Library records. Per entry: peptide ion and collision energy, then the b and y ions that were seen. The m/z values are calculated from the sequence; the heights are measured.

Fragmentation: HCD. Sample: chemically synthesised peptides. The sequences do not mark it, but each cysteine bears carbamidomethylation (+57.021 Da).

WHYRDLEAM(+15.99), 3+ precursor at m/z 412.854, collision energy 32
166.053 (100) [y1]
237.090 (14) [y2]
324.146 (61) [b2]
379.672 (42) [b5^2]
436.214 (39) [b6^2]
500.735 (46) [b7^2]
536.254 (11) [b8^2]
758.337 (15) [b5]
871.421 (15) [b6]
1000.464 (18) [b7]

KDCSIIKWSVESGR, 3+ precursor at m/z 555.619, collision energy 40
175.119 (28) [y1]
232.140 (6) [y2]
244.129 (13) [b2]
319.172 (40) [y3]
404.160 (7) [b3]
448.215 (33) [y4]
474.749 (4) [y8^2]
491.192 (7) [b4]
516.271 (1) [b8^2]
547.283 (37) [y5]
559.787 (1) [b9^2]
604.276 (21) [b5]
631.349 (1) [y11^2]
634.315 (100) [y6]
711.364 (1) [y12^2]
717.358 (11) [b12^2]
717.360 (11) [b6]
768.877 (1) [y13^2]
820.395 (62) [y7]
845.455 (3) [b7]
948.490 (17) [y8]
1061.574 (7) [y9]
1174.658 (1) [y10]
1261.690 (1) [y11]

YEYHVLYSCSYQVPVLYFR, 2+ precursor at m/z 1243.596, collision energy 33
175.119 (13) [y1]
293.113 (17) [b2]
322.187 (10) [y2]
456.177 (5) [b3]
485.251 (19) [y3]
593.235 (100) [b4]
598.335 (14) [y4]
692.304 (100) [b5]
794.456 (95) [y6]
805.388 (50) [b6]
893.524 (18) [y7]
968.451 (24) [b7]
1016.011 (12) [y16^2]
1021.583 (10) [y8]
1055.483 (3) [b8]
1184.646 (9) [y9]
1271.678 (16) [y10]
1302.546 (2) [b10]
1431.709 (19) [y11]
1518.741 (38) [y12]
1593.668 (2) [b12]
1681.804 (20) [y13]
1692.736 (3) [b13]
1794.888 (22) [y14]
1893.957 (3) [y15]

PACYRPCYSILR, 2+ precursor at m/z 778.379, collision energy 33
169.097 (20) [b2]
175.119 (83) [y1]
288.203 (9) [y2]
329.128 (30) [b3]
373.176 (2) [b6^2]
401.287 (4) [y3]
453.191 (2) [b7^2]
488.319 (5) [y4]
492.191 (4) [b4]
532.787 (2) [y8^2]
534.723 (8) [b8^2]
578.239 (37) [b9^2]
614.319 (19) [y9^2]
634.781 (10) [b10^2]
648.292 (31) [b5]
651.382 (6) [y5]
691.323 (4) [b11^2]
694.334 (6) [y10^2]
729.853 (9) [y11^2]
811.413 (4) [y6]
905.376 (2) [b7]
908.466 (100) [y7]
1068.439 (5) [b8]
1155.471 (17) [b9]
1268.555 (26) [b10]
1381.639 (37) [b11]

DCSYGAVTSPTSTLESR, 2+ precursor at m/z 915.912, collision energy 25
175.119 (2) [y1]
262.151 (9) [y2]
276.065 (11) [b2]
363.097 (12) [b3]
391.194 (7) [y3]
445.733 (1) [y8^2]
489.249 (1) [y9^2]
504.278 (4) [y4]
526.160 (3) [b4]
583.182 (6) [b5]
589.307 (1) [y11^2]
605.325 (4) [y5]
653.336 (1) [y13^2]
654.219 (29) [b6]
692.357 (4) [y6]
734.868 (5) [y14^2]
753.287 (23) [b7]
778.384 (4) [y15^2]
793.405 (2) [y7]
854.335 (10) [b8]
858.399 (1) [y16^2]
890.458 (61) [y8]
941.367 (6) [b9]
977.490 (49) [y9]
1078.537 (100) [y10]
1139.467 (1) [b11]
1177.606 (45) [y11]
1226.499 (1) [b12]
1248.643 (13) [y12]
1305.664 (34) [y13]
1327.547 (1) [b13]
1440.631 (1) [b14]
1468.728 (6) [y14]
1555.760 (4) [y15]
1569.674 (1) [b15]
1656.706 (1) [b16]

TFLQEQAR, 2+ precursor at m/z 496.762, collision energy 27
175.119 (4) [y1]
246.156 (4) [y2]
249.123 (53) [b2]
316.162 (2) [y5^2]
362.207 (7) [b3]
372.704 (14) [y6^2]
374.215 (8) [y3]
446.238 (4) [y7^2]
490.266 (1) [b4]
503.257 (30) [y4]
619.309 (1) [b5]
631.316 (59) [y5]
744.400 (100) [y6]
747.367 (1) [b6]
891.468 (4) [y7]

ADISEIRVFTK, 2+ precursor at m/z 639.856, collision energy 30
147.113 (22) [y1]
187.071 (13) [b2]
248.160 (24) [y2]
300.155 (11) [b3]
382.245 (2) [y6^2]
387.187 (6) [b4]
393.211 (2) [b7^2]
395.229 (9) [y3]
442.745 (1) [b8^2]
446.766 (2) [y7^2]
490.282 (23) [y8^2]
494.297 (4) [y4]
516.230 (4) [b5]
546.824 (100) [y9^2]
566.803 (2) [b10^2]
604.338 (22) [y10^2]
629.314 (1) [b6]
650.398 (14) [y5]
763.482 (25) [y6]
785.415 (8) [b7]
884.484 (10) [b8]
892.525 (22) [y7]
979.557 (75) [y8]
1031.552 (20) [b9]
1092.641 (10) [y9]
1132.600 (14) [b10]
1207.668 (2) [y10]

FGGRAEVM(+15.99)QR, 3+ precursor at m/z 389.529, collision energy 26
152.092 (1) [y2^2]
175.119 (1) [y1]
205.097 (2) [b2]
209.614 (1) [b4^2]
225.610 (1) [y3^2]
245.132 (1) [b5^2]
275.144 (1) [y4^2]
303.178 (2) [y2]
309.653 (1) [b6^2]
359.188 (1) [b7^2]
418.220 (1) [b4]
432.705 (1) [b8^2]
450.213 (2) [y3]
453.235 (1) [y7^2]
481.745 (14) [y8^2]
510.256 (100) [y9^2]
549.281 (1) [y4]
618.299 (2) [b6]
678.324 (1) [y5]
717.368 (1) [b7]
749.361 (1) [y6]
864.403 (1) [b8]

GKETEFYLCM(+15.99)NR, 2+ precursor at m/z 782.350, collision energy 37
175.119 (24) [y1]
186.124 (100) [b2]
289.162 (15) [y2]
315.166 (57) [b3]
416.214 (13) [b4]
436.197 (9) [y3]
510.225 (1) [y7^2]
545.257 (10) [b5]
596.228 (27) [y4]
692.325 (7) [b6]
709.312 (30) [y5]
872.375 (31) [y6]
968.472 (2) [b8]
1019.444 (26) [y7]
1148.486 (11) [y8]
1249.534 (15) [y9]
1378.577 (7) [y10]

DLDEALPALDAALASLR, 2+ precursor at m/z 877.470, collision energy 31
175.119 (5) [y1]
229.118 (6) [b2]
344.145 (8) [b3]
446.272 (4) [y4]
473.188 (6) [b4]
544.225 (22) [b5]
549.319 (4) [y11^2]
559.356 (2) [y5]
605.861 (2) [y12^2]
630.393 (2) [y6]
657.309 (6) [b6]
701.430 (10) [y7]
816.457 (8) [y8]
825.399 (1) [b8]
929.541 (4) [y9]
1000.579 (4) [y10]
1097.631 (100) [y11]
1210.715 (10) [y12]
1281.753 (5) [y13]

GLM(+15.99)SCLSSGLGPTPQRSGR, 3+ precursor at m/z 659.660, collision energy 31
171.113 (16) [b2]
175.119 (13) [y1]
318.148 (13) [b3]
449.746 (4) [y8^2]
478.257 (12) [y9^2]
563.310 (17) [y11^2]
606.826 (32) [y12^2]
650.342 (99) [y13^2]
706.884 (55) [y14^2]
786.899 (53) [y15^2]
830.415 (100) [y16^2]
903.933 (27) [y17^2]

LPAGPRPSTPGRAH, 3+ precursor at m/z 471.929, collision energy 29
156.077 (7) [y1]
211.144 (7) [b2]
227.114 (1) [y2]
269.148 (8) [y5^2]
282.181 (2) [b3]
339.203 (1) [b4]
383.215 (2) [y3]
439.248 (1) [b9^2]
440.236 (2) [y4]
489.765 (1) [y9^2]
537.289 (10) [y5]
538.291 (10) [y10^2]
566.802 (43) [y11^2]
602.321 (100) [y12^2]
638.337 (1) [y6]
650.847 (66) [y13^2]
822.422 (2) [y8]
877.489 (1) [b9]